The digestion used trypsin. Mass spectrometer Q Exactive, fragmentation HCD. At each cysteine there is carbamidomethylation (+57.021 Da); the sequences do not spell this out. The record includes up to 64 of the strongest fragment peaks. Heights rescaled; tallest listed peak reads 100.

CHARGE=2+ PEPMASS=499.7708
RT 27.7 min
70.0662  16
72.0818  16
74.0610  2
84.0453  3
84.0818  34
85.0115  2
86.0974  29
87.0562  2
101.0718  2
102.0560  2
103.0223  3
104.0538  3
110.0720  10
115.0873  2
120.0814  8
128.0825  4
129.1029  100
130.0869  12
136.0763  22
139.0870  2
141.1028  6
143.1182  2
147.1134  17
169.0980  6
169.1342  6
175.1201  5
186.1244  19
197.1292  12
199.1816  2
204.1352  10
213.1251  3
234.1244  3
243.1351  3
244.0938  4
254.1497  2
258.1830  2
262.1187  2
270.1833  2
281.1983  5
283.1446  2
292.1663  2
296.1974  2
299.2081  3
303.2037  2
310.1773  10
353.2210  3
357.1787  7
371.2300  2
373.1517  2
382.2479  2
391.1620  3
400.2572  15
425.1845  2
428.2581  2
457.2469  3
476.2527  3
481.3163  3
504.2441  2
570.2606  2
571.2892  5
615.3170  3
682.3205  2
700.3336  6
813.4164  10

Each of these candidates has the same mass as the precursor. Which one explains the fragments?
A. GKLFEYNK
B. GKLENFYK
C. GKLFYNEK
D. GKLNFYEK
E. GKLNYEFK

B, i.e. GKLENFYK. Matched b and y ion counts: 5 for A, 8 for B, 5 for C, 5 for D and 5 for E.

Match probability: 99%
Matched peaks: 129.10 (y1-H2O); 84.08 (imm K-NH3); 86.10 (imm L/I); 136.08 (imm Y); 186.12 (b2); 147.11 (y1); 130.09 (y1-NH3); 310.18 (y2); 813.42 (y6); 120.08 (imm F); 357.18 (int. LEN); 700.33 (y5); 169.10 (b2-NH3); 571.29 (y4); 281.20 (b3-H2O); 299.21 (b3); 391.16 (int. ENF); 457.25 (y3); 84.05 (imm E-H2O); 353.22 (int. KLE-H2O); 371.23 (int. KLE); 87.06 (imm N); 504.24 (int. LENF); 292.17 (y2-H2O); 373.15 (int. ENF-H2O); 102.06 (imm E); 425.18 (int. NFY); 682.32 (y5-H2O)